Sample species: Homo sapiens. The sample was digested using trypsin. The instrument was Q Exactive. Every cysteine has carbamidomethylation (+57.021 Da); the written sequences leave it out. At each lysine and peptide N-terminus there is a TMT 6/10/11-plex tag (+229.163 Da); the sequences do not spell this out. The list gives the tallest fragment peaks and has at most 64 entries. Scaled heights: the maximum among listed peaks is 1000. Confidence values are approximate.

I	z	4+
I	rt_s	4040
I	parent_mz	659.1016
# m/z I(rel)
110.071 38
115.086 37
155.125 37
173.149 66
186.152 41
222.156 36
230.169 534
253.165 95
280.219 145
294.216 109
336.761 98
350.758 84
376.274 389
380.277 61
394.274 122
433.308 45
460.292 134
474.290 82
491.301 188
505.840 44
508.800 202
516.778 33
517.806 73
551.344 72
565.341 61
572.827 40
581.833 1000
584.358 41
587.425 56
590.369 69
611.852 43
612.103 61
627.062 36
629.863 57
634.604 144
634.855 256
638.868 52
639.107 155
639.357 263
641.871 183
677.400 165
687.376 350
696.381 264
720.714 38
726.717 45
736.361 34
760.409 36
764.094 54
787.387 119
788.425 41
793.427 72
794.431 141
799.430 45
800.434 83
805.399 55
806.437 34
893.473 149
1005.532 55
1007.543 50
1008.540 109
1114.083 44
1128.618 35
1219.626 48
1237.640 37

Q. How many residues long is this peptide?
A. Length: 16 residues.

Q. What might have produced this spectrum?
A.
1. KLSCS(+79.97)LEDLRSESVDK (firm)

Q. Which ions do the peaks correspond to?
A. 376.274 y1+ +K | 491.301 y2+ +D | 590.369 y3+ +V | 677.400 y4+ +S | 806.437 y5+ +E | 893.473 y6+ +S | 581.833 y8++ +LR | 760.409 y11++ +LED | 587.425 b1+ +K | 294.216 b1++ | 350.758 b2++ +L | 394.274 b3++ +S | 474.290 b4++ +C | 736.361 b8++ | 788.425 y5-H2O+ | 516.778 y7-NH3++ | 572.827 y8-H2O++ | 508.800 b5-H3PO4++ | 565.341 b6-H3PO4++ | 629.863 b7-H3PO4++ | 687.376 b8-H3PO4++ | 634.604 prec-H3PO4++++ | 230.169 tag ion | 634.855 prec-H3PO4++++ isotope